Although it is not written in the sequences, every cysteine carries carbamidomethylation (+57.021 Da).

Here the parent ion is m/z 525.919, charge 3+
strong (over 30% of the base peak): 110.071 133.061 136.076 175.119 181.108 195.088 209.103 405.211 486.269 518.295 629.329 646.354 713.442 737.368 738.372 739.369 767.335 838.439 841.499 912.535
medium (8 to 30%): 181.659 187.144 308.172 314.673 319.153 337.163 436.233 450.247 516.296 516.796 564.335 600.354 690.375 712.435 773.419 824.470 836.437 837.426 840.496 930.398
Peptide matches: {"GHLQTDDYQLTER": "near certain"}
Elemental formula: C66H102N20O25 | Theoretical neutral mass: 1574.7325 Da | Intensity explained: 43% | Backbone bonds with an ion: 8 of 12 | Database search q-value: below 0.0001 | Source protein: Possible carboxylase (Rv1722, P71980) | Residues: 451-463 | Organism: Mycobacterium tuberculosis | Measured neutral mass: 1574.735 Da | Order not fixed by the main ion series: G1-H2, T5-D7, T11-E12
Identified fragments: 110.071 [imm H]; 136.076 [imm Y]; 175.119 [y1]; 195.088 [b2]; 308.172 [b3]; 314.673 [y5-H2O++]; 405.211 [y3]; 436.233 [b4]; 518.295 [y4]; 629.329 [y5-NH3]; 646.354 [y5]; 767.335 [b7]; 930.398 [b8]
Probable second peptide in the scan: HAQLIPVDR [z=2] - 209.103 [b2]; 337.163 [b3]; 450.247 [b4]; 486.269 [y4]; 712.435 [y6]; 840.496 [y7]

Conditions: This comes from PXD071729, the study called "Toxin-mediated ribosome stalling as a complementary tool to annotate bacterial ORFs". Material from Mycobacterium tuberculosis H37Rv was analysed. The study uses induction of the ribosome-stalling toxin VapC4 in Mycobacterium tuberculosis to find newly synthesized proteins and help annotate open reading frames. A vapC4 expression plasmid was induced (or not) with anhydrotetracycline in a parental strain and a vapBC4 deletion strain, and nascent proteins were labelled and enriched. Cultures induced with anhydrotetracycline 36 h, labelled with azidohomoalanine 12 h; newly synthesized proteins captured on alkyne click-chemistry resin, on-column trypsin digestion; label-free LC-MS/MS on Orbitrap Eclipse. Digested with trypsin. The spectra were recorded on Orbitrap Eclipse.